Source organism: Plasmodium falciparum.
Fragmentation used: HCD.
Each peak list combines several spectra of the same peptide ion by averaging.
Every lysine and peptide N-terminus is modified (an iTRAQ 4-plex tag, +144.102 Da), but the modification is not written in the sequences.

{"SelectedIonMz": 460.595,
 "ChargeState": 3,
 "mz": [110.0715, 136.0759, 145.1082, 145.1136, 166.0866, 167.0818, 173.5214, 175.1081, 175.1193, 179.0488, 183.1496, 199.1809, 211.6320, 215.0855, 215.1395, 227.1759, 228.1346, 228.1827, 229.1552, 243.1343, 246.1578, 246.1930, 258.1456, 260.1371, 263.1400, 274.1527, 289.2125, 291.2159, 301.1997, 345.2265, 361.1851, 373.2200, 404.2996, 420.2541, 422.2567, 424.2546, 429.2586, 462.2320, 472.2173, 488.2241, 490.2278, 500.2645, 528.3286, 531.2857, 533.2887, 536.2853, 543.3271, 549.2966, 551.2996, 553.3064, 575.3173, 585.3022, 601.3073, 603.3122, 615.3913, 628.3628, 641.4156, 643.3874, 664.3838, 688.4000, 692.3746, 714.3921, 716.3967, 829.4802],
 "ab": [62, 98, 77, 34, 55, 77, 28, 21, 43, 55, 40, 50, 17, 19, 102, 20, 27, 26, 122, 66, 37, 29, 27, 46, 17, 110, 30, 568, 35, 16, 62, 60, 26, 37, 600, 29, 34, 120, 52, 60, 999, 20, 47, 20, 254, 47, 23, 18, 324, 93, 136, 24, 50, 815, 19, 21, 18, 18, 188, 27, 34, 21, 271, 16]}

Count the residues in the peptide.
9 residues long.

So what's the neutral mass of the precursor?
Neutral mass = 3 × (m/z − 1.00728) = 1378.763 Da.

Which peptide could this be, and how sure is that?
{"ESEILLEMK": "secure"}

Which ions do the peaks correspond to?
whole tag (145.1082), int(IL-CO) (199.1809), y2 2+ (211.6320), int(EI-CO) (215.1395), int(IL) (227.1759), int(EI) (243.1343), a1 (246.1578), b1 (274.1527), y1 (291.2159), b2 (361.1851), y2 (422.2567), a3 (462.2320), b3-H2O (472.2173), b3 (490.2278), y3-H2O (533.2887), y3 (551.2996), a4 (575.3173), b4-H2O (585.3022), b4 (603.3122), y4 (664.3838), a5 (688.4000), b5 (716.3967), b6 (829.4802)